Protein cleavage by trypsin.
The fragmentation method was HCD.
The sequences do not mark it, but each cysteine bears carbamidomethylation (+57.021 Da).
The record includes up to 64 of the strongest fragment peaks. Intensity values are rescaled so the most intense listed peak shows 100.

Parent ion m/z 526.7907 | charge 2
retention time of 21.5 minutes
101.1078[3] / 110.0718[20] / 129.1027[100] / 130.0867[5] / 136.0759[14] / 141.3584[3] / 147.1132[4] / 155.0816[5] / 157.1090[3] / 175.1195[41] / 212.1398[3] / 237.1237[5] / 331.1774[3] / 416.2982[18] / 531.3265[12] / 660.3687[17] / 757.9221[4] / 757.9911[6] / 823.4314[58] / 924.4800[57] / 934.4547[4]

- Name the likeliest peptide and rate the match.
  KTYEDLKR
Estimated probability: 0.99

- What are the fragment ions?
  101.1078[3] [a1] / 110.0718[20] [n/a] / 129.1027[100] [n/a] / 130.0867[5] [n/a] / 136.0759[14] [imm Y] / 141.3584[3] [n/a] / 147.1132[4] [n/a] / 155.0816[5] [n/a] / 157.1090[3] [y1-18] / 175.1195[41] [y1] / 212.1398[3] [b2-18] / 237.1237[5] [n/a] / 331.1774[3] [n/a] / 416.2982[18] [y3] / 531.3265[12] [y4] / 660.3687[17] [y5] / 757.9221[4] [n/a] / 757.9911[6] [n/a] / 823.4314[58] [y6] / 924.4800[57] [y7] / 934.4547[4] [n/a]

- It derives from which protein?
  Splicing factor 3A subunit 3 (SF3A3, Q12874, Homo sapiens), residues 490 to 497; the same sequence is also encoded elsewhere (other genes: 1).

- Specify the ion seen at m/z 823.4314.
  The identity of the m/z 823.4314 peak is y6: the last 6 residues (YEDLKR), charge 1+.